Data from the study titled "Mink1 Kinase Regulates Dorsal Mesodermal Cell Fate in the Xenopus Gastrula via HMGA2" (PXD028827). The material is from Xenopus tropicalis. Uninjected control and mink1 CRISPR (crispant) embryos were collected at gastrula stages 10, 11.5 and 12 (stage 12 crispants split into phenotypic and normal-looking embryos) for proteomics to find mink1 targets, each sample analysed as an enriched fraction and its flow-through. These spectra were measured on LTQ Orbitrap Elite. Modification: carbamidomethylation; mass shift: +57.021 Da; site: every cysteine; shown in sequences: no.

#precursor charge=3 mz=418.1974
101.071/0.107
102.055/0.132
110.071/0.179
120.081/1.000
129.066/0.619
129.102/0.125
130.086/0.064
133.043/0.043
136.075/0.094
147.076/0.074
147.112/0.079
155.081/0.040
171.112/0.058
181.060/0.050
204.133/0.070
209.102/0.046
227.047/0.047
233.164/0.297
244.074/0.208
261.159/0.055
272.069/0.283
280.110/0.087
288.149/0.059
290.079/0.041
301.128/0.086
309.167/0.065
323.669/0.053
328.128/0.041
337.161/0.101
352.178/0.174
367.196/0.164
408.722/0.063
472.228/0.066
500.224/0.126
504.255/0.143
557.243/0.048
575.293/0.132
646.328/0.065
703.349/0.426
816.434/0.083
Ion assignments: 147.112 (y1 +K) | 204.133 (y2 +G) | 367.196 (y3 +Y) | 504.255 (y4 +H) | 575.293 (y5 +A) | 288.149 (y5^2) | 646.328 (y6 +A) | 323.669 (y6^2) | 703.349 (y7 +G) | 352.178 (y7^2) | 816.434 (y8 +L) | 408.722 (y8^2) | 290.079 (b2 +EC) | 129.102 (y1-H2O) | 130.086 (y1-NH3) | 272.069 (b2-H2O) | 102.055 (a1) | 101.071 (internal-GA-CO) | 129.066 (internal-GA) | 171.112 (internal-LG) | 209.102 (internal-AH) | 233.164 (internal-FL-CO) | 261.159 (internal-FL) | 301.128 (internal-HY) | 337.161 (internal-GAAH) | 110.071 (immonium H) | 120.081 (immonium F) | 133.043 (immonium C(cam)) | 136.075 (immonium Y)
Leading candidate: ECFLGAAHYGK
How sure: firm, 99%
PTMs: only the fixed ones | Elemental formula: C56H81N15O16S | Theoretical neutral mass: 1251.5706 Da | Bonds covered: 9 of 10 | Precursor neutral mass: 1251.570 Da